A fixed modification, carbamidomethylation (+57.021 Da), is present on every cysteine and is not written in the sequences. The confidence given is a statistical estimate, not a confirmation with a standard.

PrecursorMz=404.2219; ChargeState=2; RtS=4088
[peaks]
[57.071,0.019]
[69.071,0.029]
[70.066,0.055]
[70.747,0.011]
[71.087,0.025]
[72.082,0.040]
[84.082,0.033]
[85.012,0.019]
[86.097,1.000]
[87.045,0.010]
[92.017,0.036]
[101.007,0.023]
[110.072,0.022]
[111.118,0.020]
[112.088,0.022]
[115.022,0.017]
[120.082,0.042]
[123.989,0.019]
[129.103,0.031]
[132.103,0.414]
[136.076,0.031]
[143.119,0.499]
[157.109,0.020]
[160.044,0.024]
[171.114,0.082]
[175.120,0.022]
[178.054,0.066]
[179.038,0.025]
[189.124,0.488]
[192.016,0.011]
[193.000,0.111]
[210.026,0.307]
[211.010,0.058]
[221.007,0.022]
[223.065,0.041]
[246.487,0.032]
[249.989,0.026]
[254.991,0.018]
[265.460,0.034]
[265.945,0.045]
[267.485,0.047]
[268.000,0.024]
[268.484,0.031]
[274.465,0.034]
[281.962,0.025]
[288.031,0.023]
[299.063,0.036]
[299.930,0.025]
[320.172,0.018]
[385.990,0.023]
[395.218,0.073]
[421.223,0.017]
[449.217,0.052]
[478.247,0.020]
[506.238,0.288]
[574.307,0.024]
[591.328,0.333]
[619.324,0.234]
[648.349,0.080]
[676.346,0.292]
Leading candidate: RYEGLGI
Certainty: 99%
PTMs: none; Elemental formula: C36H58N10O11; Theoretical neutral mass: 806.4287 Da; Explained intensity: 62%; Bonds covered: 5 of 6; Order not fixed by the main ion series: R1-Y2
Interpreted peaks:
y1 132.103
y2 189.124
b2 320.172
b3 449.217
b4 506.238
b5 619.324
b6 676.346
y2-H2O 171.114
a3 421.223
a4 478.247
a5 591.328
a6 648.349
p-H2O++ 395.218
immonium L/I 86.097
immonium R-NH3 112.088
immonium Y 136.076

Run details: Digestion was done with trypsin. Instrument used: Q Exactive.